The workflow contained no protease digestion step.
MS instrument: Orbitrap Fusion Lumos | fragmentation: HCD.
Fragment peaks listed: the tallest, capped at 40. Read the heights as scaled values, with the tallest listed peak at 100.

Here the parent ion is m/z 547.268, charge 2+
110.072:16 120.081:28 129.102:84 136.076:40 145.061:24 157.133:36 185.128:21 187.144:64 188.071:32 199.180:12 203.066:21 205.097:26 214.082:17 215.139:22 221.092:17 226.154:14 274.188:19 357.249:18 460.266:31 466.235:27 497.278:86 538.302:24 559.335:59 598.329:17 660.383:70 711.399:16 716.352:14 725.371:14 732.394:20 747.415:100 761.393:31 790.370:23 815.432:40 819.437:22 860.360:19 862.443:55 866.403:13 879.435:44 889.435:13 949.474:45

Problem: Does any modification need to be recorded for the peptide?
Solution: The answer is no.

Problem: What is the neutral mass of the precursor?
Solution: Computed: 1092.521 Da. Method: (m/z − 1.00728) × 2.

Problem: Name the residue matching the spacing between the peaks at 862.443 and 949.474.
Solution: Observed difference: 87.031. Matching residue: serine (S). Residue mass: 87.032.

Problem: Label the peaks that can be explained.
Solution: 205.097 is y(1) +W | 460.266 is y(3) +RV | 559.335 is y(4) +V | 660.383 is y(5) +T | 747.415 is y(6) +S | 862.443 is y(7) +D | 949.474 is y(8) +S | 145.061 is b(2) +GS | 790.370 is b(8) | 889.435 is b(9) +V | 466.235 is y(8)-H2O++ | 214.082 is b(3)-H2O

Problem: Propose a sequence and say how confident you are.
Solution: GSSDSTVRVW
Reliability: 99%

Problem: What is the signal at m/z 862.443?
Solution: It is y(7) at m/z 862.443: the last 7 residues (DSTVRVW), charge 1+.

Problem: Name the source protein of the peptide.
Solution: F-box/WD repeat-containing protein 1A (BTRC, Q9Y297), residues 359 to 368; the same sequence is also encoded elsewhere (other genes: 1).

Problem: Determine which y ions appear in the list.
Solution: y1, y3, y4, y5, y6, y7 and y8.